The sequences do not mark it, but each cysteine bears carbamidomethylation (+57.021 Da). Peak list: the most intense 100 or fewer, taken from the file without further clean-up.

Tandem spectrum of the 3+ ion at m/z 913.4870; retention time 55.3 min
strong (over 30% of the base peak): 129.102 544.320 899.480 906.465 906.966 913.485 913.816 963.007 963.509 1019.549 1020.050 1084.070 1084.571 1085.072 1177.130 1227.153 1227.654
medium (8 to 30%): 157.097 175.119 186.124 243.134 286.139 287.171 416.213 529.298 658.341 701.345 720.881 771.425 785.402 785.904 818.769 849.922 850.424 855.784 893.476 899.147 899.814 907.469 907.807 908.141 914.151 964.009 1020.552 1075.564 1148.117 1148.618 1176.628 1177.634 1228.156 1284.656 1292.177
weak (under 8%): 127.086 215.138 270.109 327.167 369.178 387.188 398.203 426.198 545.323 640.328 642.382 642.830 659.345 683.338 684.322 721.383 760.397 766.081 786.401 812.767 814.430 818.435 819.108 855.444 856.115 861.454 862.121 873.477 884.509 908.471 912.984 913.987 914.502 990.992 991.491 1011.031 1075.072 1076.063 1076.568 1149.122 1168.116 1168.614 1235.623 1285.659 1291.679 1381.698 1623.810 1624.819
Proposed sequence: (carb)-LETGKEIIIEERPGQELTDVNGVR
Reliability: secure, 99%
Runners-up: none
Chemical formula: C116H196N34O42
Theoretical neutral mass: 2737.4246 Da
Mass error: +5.3 ppm
Backbone bonds with an ion: 16 of 23
Source protein: Methylthioribose-1-phosphate isomerase (MRI1, Q9BV20)
Protein positions: 289-312
Species: Homo sapiens
Neutral mass: 2737.439 Da
Stretches of unproven order: P13-E16, T18-D19, V20-V23
Peak assignments:
  1084.57 y_19++ isotope
  1084.07 y_19++
  963.51 y_17++ isotope
  1020.05 y_18++ isotope
  963.01 y_17++
  1019.55 y_18++
  129.10 a_1
  1177.13 y_21++ isotope
  906.47 y_16++
  906.97 y_16++ isotope
  544.32 y_5
  913.82 precursor+++ isotope
  1227.65 y_22++ isotope
  1227.15 y_22++
  913.49 precursor+++
  1085.07 y_19++ 2nd isotope
  1020.55 y_18++ 2nd isotope
  1176.63 y_21++
  785.40 y_14++
  157.10 b_1
  914.15 precursor+++ 2nd isotope
  850.42 y_15++ isotope
  964.01 y_17++ 2nd isotope
  849.92 y_15++
  1148.62 y_20++ isotope
  286.14 b_2
  907.47 y_16++ 2nd isotope
  1148.12 y_20++
  186.12 GK internal
  1177.63 y_21++ 2nd isotope
  1284.66 y_12
  243.13 EI internal
  287.17 TGK internal
  785.90 y_14++ isotope
  1228.16 y_22++ 2nd isotope
  175.12 y_1
  416.21 ETGK internal
  1292.18 y_23++ isotope
  701.35 b_6
  818.77 y_22+++ isotope
  1075.56 y_19-NH3++
  720.88 y_13++
  1285.66 y_12 isotope
  426.20 b_4-H2O
  1075.07 y_19-H2O++
  369.18 b_3-H2O
  1291.68 y_23++
  1149.12 y_20++ 2nd isotope
  683.34 b_6-H2O
  1076.57 y_19-NH3++ 2nd isotope
  818.44 y_22+++
  819.11 y_22+++ 2nd isotope
  215.14 LT internal
  814.43 b_7
  786.40 y_14++ 2nd isotope
  1076.06 y_19-NH3++ isotope
  642.83 y_12++
  684.32 b_6-NH3
  387.19 b_3
  873.48 y_8
  1168.61 y_21-NH3++ isotope
  760.40 y_7
  545.32 y_5 isotope
  861.45 y_23+++
  721.38 y_13++ isotope
  1011.03 y_18-NH3++
  1168.12 y_21-NH3++

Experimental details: The sample was taken from Homo sapiens. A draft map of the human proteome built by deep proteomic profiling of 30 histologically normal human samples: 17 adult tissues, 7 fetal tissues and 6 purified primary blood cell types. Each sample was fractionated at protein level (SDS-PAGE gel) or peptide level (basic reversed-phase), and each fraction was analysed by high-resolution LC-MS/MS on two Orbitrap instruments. Conditions of this sample: clinical group: histologically normal; time: adult; material: natural killer cells; extract: basic reversed-phase peptide fractionation; method: basic reversed-phase fractionation, LTQ Orbitrap Elite; fraction: 24. Digestion enzyme: trypsin. Fragmentation method: HCD.